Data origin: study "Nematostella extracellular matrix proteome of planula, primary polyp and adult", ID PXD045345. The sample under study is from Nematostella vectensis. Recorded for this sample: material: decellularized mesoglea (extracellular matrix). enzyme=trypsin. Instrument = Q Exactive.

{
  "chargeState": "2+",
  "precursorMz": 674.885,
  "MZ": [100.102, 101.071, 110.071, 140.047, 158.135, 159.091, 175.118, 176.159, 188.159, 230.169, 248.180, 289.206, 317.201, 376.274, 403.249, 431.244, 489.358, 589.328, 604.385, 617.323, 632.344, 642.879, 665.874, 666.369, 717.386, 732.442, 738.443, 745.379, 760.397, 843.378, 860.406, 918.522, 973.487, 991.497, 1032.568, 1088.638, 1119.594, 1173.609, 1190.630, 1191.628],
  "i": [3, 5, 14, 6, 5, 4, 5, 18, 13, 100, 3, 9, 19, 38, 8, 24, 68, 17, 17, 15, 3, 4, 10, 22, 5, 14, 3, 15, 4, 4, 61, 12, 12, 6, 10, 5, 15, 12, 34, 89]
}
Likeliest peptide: (+229.16)-SNWQDLK(+229.16) (0.99)
PTMs: a TMT 6/10/11-plex tag on the N-terminus and a TMT 6/10/11-plex tag on K7
Elemental formula: C55[13C]8H99N13[15N]2O17
Calculated monoisotopic mass: 1347.7552 Da
Matched intensity: 67%
Bond coverage: 6 of 6
Protein match: RRM domain-containing protein (NEMVEDRAFT_v1g230980, A7SV28)
Protein's organism: Nematostella vectensis
Measured neutral mass: 1347.755 Da
Explained peaks: immonium Q 101.071; immonium W 159.091; cleaved tag 230.169; a1 289.206; b1 317.201; y1 376.274; a2 403.249; b2 431.244; y2 489.358; a3 589.328; y3 604.385; b3 617.323; prec-H2O²⁺ 665.874; prec-NH3²⁺ 666.369; a4 717.386; y4 732.442; b4 745.379; b5-NH3 843.378; b5 860.406; y5 918.522; b6 973.487; y6 1032.568